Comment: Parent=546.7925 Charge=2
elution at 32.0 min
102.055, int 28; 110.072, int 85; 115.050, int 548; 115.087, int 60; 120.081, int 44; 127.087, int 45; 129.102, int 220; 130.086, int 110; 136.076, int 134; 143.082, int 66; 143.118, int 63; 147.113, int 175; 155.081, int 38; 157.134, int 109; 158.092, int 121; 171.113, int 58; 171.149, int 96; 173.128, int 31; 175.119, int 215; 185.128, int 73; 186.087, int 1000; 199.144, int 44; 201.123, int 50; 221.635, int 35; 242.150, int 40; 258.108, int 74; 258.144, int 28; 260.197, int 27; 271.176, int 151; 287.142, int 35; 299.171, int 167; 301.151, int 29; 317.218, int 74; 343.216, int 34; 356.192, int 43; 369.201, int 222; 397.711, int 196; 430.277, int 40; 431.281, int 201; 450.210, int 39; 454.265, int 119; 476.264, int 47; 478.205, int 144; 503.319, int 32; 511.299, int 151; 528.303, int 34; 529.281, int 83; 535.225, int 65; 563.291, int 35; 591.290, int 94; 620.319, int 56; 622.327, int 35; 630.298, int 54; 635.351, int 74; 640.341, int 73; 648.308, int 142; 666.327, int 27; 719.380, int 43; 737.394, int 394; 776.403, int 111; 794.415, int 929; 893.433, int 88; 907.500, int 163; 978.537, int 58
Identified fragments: immonium E at 102.06, immonium H at 110.07, b(1) at 115.05, int. GP-CO at 127.09, y(1)-H2O at 129.10, y(1)-NH3 at 130.09, int. LG-CO at 143.12, y(1) at 147.11, int. GP at 155.08, int. AL-CO at 157.13, a(2) at 158.09, int. LG at 171.11, int. AL at 185.13, b(2) at 186.09, int. ALG at 242.15, y(2) at 260.20, a(3) at 271.18, b(3) at 299.17, y(3) at 317.22, b(4) at 356.19, y(7)^2 at 369.20, y(8)^2 at 397.71, int. PEGHG at 478.21, y(5) at 511.30, int. PEGHGI at 591.29, y(6)-H2O at 622.33, y(6) at 640.34, y(7)-H2O at 719.38, y(7) at 737.39, y(8)-H2O at 776.40, y(8) at 794.42, y(9) at 907.50, y(10) at 978.54
Ranking:
1. (+43.01)-AALGPEGHGIK (confident, 99%)
Modified residues: carbamylation on the N-terminus
Protein: Pyruvate kinase PKLR (PKLR, P30613)
Residues: 299-309
Neutral mass: 1091.570 Da
Residues whose order the peaks leave open: G7-H8

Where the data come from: Sample organism: Homo sapiens. Sample details: material: liver tissue; method: LC-MS/MS, Q Exactive HF. Cleaved with trypsin. The fragmentation method was HCD.